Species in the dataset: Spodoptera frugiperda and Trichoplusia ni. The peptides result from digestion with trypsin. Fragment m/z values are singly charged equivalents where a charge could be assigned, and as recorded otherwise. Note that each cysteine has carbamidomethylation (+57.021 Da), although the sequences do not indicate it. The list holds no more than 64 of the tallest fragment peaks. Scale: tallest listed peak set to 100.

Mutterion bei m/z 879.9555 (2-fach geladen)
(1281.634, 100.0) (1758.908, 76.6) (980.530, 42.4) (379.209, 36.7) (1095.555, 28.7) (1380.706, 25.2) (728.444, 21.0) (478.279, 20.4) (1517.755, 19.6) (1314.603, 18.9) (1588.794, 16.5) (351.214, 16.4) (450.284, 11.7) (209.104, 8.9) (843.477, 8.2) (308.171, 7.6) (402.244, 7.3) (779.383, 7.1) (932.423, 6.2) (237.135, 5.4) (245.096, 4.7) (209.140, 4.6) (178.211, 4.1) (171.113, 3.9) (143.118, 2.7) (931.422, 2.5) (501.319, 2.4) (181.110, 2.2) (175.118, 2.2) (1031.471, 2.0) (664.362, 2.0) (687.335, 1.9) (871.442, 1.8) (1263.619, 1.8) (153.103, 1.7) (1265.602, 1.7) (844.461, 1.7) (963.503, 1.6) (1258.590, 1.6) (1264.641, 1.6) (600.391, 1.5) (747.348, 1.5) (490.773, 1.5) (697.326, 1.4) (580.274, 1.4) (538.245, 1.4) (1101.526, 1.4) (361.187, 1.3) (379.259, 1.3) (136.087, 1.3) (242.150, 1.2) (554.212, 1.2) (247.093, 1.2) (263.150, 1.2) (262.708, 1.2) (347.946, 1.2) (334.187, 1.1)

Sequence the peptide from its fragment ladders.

With m/z 879.9555 and charge 2+, the precursor has a neutral mass of 1757.896 Da.

Take water plus a proton (19.018) as the start and read the y series from the C-terminus:
y1 175.118: +156.100 = R
y(n) 402.244: +227.126 = a gap that could be A + R, or L/I + N, or Q + V
y(n) 501.319: +99.075 = V
y(n) 600.391: +99.072 = V
y(n) 728.444: +128.053 = Q
y(n) 843.477: +115.033 = D
y(n) 980.530: +137.053 = H
y(n) 1095.555: +115.025 = D
y(n) 1281.634: +186.079 = W
y(n) 1380.706: +99.072 = V
y(n) 1517.755: +137.049 = H
y(n) 1588.794: +71.039 = A
Gap between the last y ion and the whole peptide (MH+): 170.11 = a gap that could be A + V, or G + L/I

b ladder as read from the N-terminus, with a proton (1.007) as the base:
b2 171.113: +170.106 = a gap that could be A + V, or G + L/I
b3 242.150: +71.037 = A
b4 379.209: +137.059 = H
b5 478.279: +99.070 = V
b6 664.362: +186.083 = W
b7 779.383: +115.021 = D
b9 1031.471: +252.088 = a gap that could be D + H
b11 1258.590: +227.119 = a gap that could be A + R, or L/I + N, or Q + V

These steps get as far as {170.106}AHVWDHDQVV{227.126}R, leaving the gaps open.

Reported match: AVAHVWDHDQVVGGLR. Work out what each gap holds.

Gap 170.106 -> AV (170.106)
Gap 227.126 -> GGL (227.127)
Its calculated mass is 1757.896 Da, and the precursor gives 1757.896.

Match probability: 0.99
Fragment assignments: a2 = 143.118, b2-H2O = 153.103, b2 = 171.113, y1 = 175.118, int AH-CO = 181.110, int AH = 209.104, int HV-CO = 209.140, int HV = 237.135, b3 = 242.150, int VAH = 308.171, a4 = 351.214, b4 = 379.209, y4 = 402.244, a5 = 450.284, b5 = 478.279, y9++ = 490.773, y5 = 501.319, int HVWD = 538.245, b10++ = 580.274, y6 = 600.391, b6 = 664.362, y7 = 728.444, b7 = 779.383, y8 = 843.477, precursor-NH3++ = 871.442, y9-NH3 = 963.503, y9 = 980.530, b9 = 1031.471, y10 = 1095.555, b11 = 1258.590, y11-H2O = 1263.619, y11 = 1281.634, y12 = 1380.706, y13 = 1517.755, y14 = 1588.794, precursor = 1758.908